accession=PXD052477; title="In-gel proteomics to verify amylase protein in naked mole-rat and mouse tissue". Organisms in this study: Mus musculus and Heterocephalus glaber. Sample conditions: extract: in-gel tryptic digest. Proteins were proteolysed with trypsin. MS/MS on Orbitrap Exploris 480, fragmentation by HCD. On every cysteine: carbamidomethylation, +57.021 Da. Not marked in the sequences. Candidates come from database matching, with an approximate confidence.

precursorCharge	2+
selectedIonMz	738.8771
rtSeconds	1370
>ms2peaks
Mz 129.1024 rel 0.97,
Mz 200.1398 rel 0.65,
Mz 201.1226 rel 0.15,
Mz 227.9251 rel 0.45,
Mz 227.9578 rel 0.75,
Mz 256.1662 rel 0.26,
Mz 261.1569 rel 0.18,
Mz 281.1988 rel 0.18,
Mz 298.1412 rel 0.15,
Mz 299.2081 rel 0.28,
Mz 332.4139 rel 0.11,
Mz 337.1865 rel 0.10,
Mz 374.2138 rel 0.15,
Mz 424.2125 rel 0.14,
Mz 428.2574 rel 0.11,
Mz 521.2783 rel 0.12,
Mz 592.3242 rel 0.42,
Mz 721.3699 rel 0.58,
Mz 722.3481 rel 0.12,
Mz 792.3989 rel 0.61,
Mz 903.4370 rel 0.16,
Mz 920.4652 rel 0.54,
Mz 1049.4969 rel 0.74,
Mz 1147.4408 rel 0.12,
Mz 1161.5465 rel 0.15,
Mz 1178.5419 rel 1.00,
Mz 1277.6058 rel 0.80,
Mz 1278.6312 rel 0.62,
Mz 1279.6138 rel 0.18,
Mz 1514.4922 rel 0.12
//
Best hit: AKVEEQAEAFQAR
Reliability: almost certain
Also possible: none found
Formula: C63H101N19O22
Calculated mass: 1475.7369 Da
Precursor error: +1.9 ppm
Matched intensity: 58%
Cleavages seen: 9 of 12
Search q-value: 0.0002
Taxon: Heterocephalus glaber
Stretches of unproven order: A1-K2, Q11-R13
Fragment assignments: 1178.5419 is y(10) | 1277.6058 is y(11) | 1049.4969 is y(9) | 200.1398 is b(2) | 792.3989 is y(7) | 721.3699 is y(6) | 920.4652 is y(8) | 592.3242 is y(5) | 299.2081 is b(3) | 281.1988 is b(3)-H2O | 903.4370 is y(8)-NH3 | 374.2138 is y(3) | 521.2783 is y(4) | 428.2574 is b(4)